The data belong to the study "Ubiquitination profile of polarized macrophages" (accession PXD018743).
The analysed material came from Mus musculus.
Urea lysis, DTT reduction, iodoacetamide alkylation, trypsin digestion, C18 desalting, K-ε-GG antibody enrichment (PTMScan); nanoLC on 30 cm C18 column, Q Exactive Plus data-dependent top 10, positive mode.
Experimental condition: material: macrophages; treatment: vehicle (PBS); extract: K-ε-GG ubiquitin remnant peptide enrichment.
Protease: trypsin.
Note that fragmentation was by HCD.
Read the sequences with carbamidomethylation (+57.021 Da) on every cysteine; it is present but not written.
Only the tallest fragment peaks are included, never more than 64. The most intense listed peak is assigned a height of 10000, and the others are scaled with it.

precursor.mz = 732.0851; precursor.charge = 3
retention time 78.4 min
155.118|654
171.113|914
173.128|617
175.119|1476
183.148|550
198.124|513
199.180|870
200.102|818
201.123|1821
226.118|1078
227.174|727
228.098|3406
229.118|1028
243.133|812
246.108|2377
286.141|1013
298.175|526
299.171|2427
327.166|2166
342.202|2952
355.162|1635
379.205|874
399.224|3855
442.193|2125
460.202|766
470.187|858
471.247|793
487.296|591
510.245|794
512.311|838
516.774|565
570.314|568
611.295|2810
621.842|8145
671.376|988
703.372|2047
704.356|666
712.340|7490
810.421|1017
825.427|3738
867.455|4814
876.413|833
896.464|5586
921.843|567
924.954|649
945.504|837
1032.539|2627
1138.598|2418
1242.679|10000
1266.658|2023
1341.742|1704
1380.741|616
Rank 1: LGLDILEVVPISK[+114.0429]SEALQR [almost certain]
Theoretical neutral mass: 2193.2369 Da
Mass error: -1.6 ppm
Backbone bonds with an ion: 10 of 18
Source protein: Probable ATP-dependent RNA helicase DHX40 (Dhx40, Q6PE54)
Species: Mus musculus
Identified fragments:
m/z 171.113: b2
m/z 175.119: y1
m/z 286.141: internal GLD
m/z 298.175: internal PIS
m/z 342.202: internal LDI
m/z 399.224: b4
m/z 471.247: internal DILE
m/z 487.296: y4
m/z 512.311: b5
m/z 516.774: y8^2
m/z 621.842: y10^2
m/z 671.376: y11^2
m/z 703.372: y6
m/z 945.504: y7
m/z 1032.539: y8
m/z 1242.679: y10
m/z 1341.742: y11